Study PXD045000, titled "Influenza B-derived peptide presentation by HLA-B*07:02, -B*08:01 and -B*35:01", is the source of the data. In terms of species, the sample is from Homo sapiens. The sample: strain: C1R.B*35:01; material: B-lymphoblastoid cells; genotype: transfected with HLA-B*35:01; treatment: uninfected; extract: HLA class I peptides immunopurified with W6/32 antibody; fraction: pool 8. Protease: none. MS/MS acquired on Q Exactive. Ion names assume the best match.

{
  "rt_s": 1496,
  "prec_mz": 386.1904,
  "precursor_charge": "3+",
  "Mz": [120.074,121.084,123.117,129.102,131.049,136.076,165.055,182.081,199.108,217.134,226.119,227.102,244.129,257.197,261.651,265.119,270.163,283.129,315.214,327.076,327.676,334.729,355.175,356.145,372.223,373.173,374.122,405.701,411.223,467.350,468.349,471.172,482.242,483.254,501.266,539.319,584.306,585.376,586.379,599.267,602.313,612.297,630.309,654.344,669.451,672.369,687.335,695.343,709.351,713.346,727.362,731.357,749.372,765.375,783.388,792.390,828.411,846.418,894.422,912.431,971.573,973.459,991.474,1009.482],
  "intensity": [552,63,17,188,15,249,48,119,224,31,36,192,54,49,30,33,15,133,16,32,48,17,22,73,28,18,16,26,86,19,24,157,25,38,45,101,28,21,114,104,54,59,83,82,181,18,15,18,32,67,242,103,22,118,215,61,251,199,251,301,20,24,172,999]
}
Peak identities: 182.081 y1; 283.129 y2; 411.223 y3; 539.319 y4; 270.163 y4(2+); 654.344 y5; 327.676 y5(2+); 783.388 y6; 912.431 y7; 1009.482 y8; 265.119 y2-H2O; 261.651 y4-NH3(2+); 765.375 y6-H2O; 894.422 y7-H2O; 991.474 y8-H2O; 217.134 a2; 199.108 int(PE-CO); 227.102 int(PE); 244.129 int(DK); 257.197 int(KK); 356.145 int(PEE); 372.223 int(DKK); 373.173 int(EDK); 471.172 int(PEED); 501.266 int(EDKK); 599.267 int(PEEDK); 727.362 int(PEEDKK); 136.076 imm(Y)
Shortlist:
* FPEEDKKTY [0.99]
Mods: none | Calculated monoisotopic mass: 1155.5448 Da | Precursor mass error: +3.9 ppm | Protein match: NADH dehydrogenase [ubiquinone] 1 subunit C2 (NDUFC2, O95298) | Residues: 100-108 | Organism: Homo sapiens | Stretches of unproven order: none